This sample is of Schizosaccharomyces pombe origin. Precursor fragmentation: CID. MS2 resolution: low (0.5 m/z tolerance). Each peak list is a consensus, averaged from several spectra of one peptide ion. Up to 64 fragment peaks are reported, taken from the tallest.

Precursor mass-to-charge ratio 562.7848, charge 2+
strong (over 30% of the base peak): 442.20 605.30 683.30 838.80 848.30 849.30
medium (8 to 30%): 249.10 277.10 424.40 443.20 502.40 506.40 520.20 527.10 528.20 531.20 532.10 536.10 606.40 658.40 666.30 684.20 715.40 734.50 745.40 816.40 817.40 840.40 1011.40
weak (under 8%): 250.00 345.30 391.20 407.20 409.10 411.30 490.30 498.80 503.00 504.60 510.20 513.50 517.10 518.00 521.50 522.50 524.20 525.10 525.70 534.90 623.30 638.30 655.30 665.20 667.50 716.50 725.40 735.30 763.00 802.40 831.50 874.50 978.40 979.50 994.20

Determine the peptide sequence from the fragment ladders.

The precursor appears at m/z 562.7848 with charge 2+; its neutral mass is 1123.555 Da.

The y series is read from the C-terminus and starts from water plus a proton (19.018):
y? 345.30: +326.28 = tentatively Y + Y
y? 442.20: +96.90 = P
y? 605.30: +163.10 = Y
y? 848.30: +243.00 = a gap that fits D + K/Q, or E + N, or G + W, or R + S (order open)
y? 1011.40: +163.10 = Y
Subtracting the last y ion from MH+: 113.16 = L/I

Take a proton (1.007) as the start and read the b series from the N-terminus:
b2 277.10: +276.09 = a gap that fits E + F, or E + M(+15.99), or L/I + Y (order open)
b3 391.20: +114.10 = N
b4 520.20: +129.00 = E
b5 683.30: +163.10 = Y
b? 978.40: +295.10 = a gap, left open
Difference between MH+ less water and the last b ion: 128.15 = K/Q

From b 978.40, y 345.30 and the neutral mass: 198.13 = a gap that fits P + T, or V + V (order open)

The steps fix LYNEYP[198.13](K/Q), where a mass stands for residues that they leave open. Each L may be isoleucine.

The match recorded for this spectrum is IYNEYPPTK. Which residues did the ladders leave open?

198.13 Da is PT, whose residues add up to 198.100.
Its calculated mass is 1123.555 Da, and the precursor gives 1123.555.

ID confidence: 0.99
Interpreted peaks: y7 (848.30); y4 (442.20); y7 13C (849.30); y5 (605.30); b5 (683.30); a2 (249.10); b4 (520.20); b2 (277.10); y4 13C (443.20); b5-NH3 (666.30); y8++ (506.40); y5 13C (606.40); b5 13C (684.20); y8 (1011.40); b8 (978.40); b5-H2O (665.20); b3 (391.20); a5 (655.30); y3 (345.30); b8 13C (979.50)